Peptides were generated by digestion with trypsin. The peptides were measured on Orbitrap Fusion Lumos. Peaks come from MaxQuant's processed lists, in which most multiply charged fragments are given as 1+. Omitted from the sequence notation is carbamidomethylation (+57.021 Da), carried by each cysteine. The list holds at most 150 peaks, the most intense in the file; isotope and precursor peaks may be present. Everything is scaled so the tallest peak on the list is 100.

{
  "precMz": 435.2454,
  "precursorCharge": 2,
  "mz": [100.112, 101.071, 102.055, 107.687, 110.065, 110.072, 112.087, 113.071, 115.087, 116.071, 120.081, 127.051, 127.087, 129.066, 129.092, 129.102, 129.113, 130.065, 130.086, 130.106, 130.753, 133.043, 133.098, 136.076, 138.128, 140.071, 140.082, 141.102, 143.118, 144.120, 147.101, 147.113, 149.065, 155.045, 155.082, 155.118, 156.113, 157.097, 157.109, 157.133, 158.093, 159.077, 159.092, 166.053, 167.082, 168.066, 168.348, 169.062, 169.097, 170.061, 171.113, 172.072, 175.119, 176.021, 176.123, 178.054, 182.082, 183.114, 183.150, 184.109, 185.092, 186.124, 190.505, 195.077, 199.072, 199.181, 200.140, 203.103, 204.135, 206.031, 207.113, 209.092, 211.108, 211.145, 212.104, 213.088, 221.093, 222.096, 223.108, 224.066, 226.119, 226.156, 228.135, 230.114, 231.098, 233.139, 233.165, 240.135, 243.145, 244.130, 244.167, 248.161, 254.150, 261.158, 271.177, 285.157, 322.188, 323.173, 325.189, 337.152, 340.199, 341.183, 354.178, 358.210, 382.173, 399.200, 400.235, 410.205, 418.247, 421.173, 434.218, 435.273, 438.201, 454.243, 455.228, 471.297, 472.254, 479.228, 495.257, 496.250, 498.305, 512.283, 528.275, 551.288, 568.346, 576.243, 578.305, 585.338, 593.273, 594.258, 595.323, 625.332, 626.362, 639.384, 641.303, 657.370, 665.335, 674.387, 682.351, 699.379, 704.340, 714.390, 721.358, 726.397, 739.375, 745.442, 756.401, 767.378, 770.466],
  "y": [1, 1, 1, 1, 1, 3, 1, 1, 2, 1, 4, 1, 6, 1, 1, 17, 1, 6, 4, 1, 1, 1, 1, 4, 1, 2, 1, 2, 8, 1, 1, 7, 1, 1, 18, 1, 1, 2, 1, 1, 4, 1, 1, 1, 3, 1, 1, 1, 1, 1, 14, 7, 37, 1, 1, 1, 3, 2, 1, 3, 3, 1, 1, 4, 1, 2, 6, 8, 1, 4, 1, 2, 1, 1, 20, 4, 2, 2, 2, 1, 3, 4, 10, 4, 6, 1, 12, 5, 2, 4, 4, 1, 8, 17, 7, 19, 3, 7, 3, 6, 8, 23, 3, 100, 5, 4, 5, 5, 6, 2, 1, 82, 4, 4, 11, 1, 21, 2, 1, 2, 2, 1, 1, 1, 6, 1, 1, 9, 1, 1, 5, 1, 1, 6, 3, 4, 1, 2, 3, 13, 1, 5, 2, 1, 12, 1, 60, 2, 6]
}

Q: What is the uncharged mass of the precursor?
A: 868.476 Da, obtained as 2 × (m/z − 1.00728).

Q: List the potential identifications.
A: IGNLNPNK [confident, 99%]

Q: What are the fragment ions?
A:
mz,ion
129.102,y1-H2O
130.086,y1-NH3
143.118,a2
144.120,a2 M+1
147.113,y1
171.113,b2
172.072,GN internal
184.109,NP-CO internal
200.140,NL-CO internal
212.104,NP internal
228.135,NL internal
243.145,y2-H2O
244.130,y2-NH3
261.158,y2
285.157,b3
325.189,LNP internal
340.199,y3-H2O
341.183,y3-NH3
358.210,y3
399.200,GNLN internal
454.243,y4-H2O
455.228,y4-NH3
472.254,y4
495.257,b5-NH3
512.283,b5
585.338,y5
682.351,y6-NH3
699.379,y6
739.375,y7-NH3
756.401,y7